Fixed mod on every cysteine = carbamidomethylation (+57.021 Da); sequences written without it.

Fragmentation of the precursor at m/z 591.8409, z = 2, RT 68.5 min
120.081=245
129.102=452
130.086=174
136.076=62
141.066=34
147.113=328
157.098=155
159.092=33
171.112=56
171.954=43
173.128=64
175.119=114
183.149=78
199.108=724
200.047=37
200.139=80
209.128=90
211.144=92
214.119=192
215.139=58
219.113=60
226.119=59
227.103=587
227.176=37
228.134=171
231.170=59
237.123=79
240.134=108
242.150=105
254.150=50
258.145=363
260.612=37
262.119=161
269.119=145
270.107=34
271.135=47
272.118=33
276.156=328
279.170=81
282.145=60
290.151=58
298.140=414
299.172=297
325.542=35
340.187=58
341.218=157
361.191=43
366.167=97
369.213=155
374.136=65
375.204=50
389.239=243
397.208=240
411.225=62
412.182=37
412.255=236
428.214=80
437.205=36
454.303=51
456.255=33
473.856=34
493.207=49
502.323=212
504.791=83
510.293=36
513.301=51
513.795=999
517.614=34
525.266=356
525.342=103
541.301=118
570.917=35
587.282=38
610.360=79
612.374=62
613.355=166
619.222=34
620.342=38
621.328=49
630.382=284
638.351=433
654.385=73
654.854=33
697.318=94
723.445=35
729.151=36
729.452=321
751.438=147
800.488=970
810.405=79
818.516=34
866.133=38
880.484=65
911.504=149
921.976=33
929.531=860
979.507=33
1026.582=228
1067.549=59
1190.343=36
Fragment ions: y1 +K = 147.113, y2 +E = 276.156, y3 +I = 389.239, y4 +L = 502.323, y5 +Q = 630.382, y6 +V = 729.452, y7 +A = 800.488, y8 +E = 929.531, y9 +P = 1026.582, y9^2+ = 513.795, b1 +[Carbamyl]-L = 157.098, b2 +P = 254.150, y1-NH3 = 130.086, y2-H2O = 258.145, y5-H2O = 612.374, y5-NH3 = 613.355, y9-H2O^2+ = 504.791, a1 = 129.102, int AV = 171.112, int PE-CO = 199.108, int VQ-CO = 200.139, int PE = 227.103, int LI = 227.176, int VQ = 228.134, int QL = 242.150, int PEA = 298.140, int AVQ = 299.172, int VQL = 341.218, int PEAV = 397.208, int AVQL = 412.255, int EAVQ = 428.214, int VQLI = 454.303, int PEAVQ = 525.266, int PEAVQL = 638.351
Matches:
* [Carbamyl]-LPEAVQLIEK	99%
Modifications: carbamylation on the N-terminus
Monoisotopic mass: 1181.6656 Da
Error: +1.4 ppm
Protein: Gamma-soluble NSF attachment protein (NAPG, Q99747)
Protein's organism: Homo sapiens
Precursor neutral mass: 1181.667 Da
Residues the ladder does not order: none

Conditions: The sample was sourced from Homo sapiens. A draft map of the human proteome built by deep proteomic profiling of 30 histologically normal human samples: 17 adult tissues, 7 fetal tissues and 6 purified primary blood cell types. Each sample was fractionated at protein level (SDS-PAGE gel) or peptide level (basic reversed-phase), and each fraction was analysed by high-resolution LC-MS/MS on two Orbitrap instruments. Conditions of this sample: clinical group: histologically normal; time: adult; material: monocytes; extract: basic reversed-phase peptide fractionation; method: basic reversed-phase fractionation, LTQ Orbitrap Elite; fraction: 11. The proteins had been digested by trypsin. Fragmentation was carried out by HCD.